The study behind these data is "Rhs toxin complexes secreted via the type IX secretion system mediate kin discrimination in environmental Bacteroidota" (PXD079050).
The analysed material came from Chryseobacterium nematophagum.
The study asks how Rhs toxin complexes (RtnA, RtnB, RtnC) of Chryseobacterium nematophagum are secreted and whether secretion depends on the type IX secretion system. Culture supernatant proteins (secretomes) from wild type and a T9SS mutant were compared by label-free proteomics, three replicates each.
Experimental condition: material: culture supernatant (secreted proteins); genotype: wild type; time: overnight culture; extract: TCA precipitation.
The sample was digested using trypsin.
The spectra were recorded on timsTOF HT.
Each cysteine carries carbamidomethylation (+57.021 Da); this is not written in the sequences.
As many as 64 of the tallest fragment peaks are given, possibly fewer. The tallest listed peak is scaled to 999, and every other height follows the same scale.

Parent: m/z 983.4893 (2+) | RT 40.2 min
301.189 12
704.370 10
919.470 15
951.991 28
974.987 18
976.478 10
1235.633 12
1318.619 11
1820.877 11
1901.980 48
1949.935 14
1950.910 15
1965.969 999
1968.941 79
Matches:
#1 M[Oxidation]LSDKIDLDGASDSIIEK 0.60
Labelled peaks:
301.189 12 none
704.370 10 b6
919.470 15 y9
951.991 28 none
974.987 18 prec-NH3 2+
976.478 10 none
1235.633 12 none
1318.619 11 none
1820.877 11 none
1901.980 48 none
1949.935 14 none
1950.910 15 none
1965.969 999 prec
1968.941 79 none